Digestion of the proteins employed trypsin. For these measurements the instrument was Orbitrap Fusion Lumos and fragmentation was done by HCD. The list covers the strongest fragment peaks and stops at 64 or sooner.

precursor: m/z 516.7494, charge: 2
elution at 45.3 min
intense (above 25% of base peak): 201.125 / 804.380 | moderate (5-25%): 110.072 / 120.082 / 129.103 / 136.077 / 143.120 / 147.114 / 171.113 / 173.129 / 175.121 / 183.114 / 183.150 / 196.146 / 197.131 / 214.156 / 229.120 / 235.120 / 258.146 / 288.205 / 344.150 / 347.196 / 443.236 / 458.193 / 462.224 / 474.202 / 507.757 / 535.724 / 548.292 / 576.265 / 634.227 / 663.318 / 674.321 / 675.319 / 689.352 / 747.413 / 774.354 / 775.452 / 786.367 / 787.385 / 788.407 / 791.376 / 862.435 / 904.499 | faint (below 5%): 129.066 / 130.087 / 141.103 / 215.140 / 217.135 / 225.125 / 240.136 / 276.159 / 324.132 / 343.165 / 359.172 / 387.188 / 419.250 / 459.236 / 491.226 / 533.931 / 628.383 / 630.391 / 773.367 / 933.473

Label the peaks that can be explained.
- 147.114: y_1
- 276.159: y_2
- 347.196: y_3
- 462.224: y_4
- 576.265: y_5
- 689.352: y_6
- 804.380: y_7
- 459.236: y_8²⁺
- 229.120: b_2
- 344.150: b_3
- 129.103: y_1-H2O
- 130.087: y_1-NH3
- 258.146: y_2-H2O
- 786.367: y_7-H2O
- 201.125: a_2
- 343.165: internal-DLN
- 458.193: internal-DLND

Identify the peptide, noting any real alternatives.
DLDLNDAEK (very strong)

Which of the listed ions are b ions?
b2 and b3.

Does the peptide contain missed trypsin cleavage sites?
None.